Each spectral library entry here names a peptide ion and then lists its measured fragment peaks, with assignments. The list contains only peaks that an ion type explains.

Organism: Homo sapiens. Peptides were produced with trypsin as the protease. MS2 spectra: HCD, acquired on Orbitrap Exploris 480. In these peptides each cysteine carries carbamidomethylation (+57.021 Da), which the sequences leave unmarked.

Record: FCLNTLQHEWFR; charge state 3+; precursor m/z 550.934
159.09   100% (immonium W)
774.37   42% (y5)
672.35   34% (y10 2+)
902.43   34% (y6)
246.13   31% (y3-NH3 2+)
175.12   30% (y1)
308.11   28% (b2)
615.81   24% (y9 2+)
508.27   22% (y3)
637.31   21% (y4)
752.86   20% (y11 2+ iso1)
752.36   17% (y11 2+)
1015.51   16% (y7)
558.79   14% (y8 2+)
1116.57   13% (y8)
663.84   11% (y10-NH3 2+)
1230.59   11% (y9)
885.40   11% (y6-NH3)
607.30   11% (y9-NH3 2+)
280.11   9% (a2)
P(correct): 0.99

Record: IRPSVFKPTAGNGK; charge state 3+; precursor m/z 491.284
644.34   100% (y7)
700.41   69% (b6)
175.12   64% (b3-H2O 2+)
322.67   62% (y7 2+)
828.51   48% (b7)
672.42   35% (a6)
553.35   35% (b5)
547.28   27% (y6)
446.24   22% (y5)
253.17   18% (b2-NH3)
525.35   17% (a5)
626.33   12% (y7-H2O)
270.19   12% (b2)
276.17   11% (int FK)
171.11   10% (int PT-CO)
454.28   9% (b4)
375.20   9% (y4)
199.11   9% (int PT)
318.18   9% (y3)
204.13   7% (y2)
772.43   6% (y8)
186.12   6% (y2-H2O)
173.09   6% (int TA)
463.79   5% (b8 2+ iso1)
485.28   5% (prec-H2O 3+)
463.28   5% (b8 2+)
386.72   5% (y8 2+)
P(correct): 0.99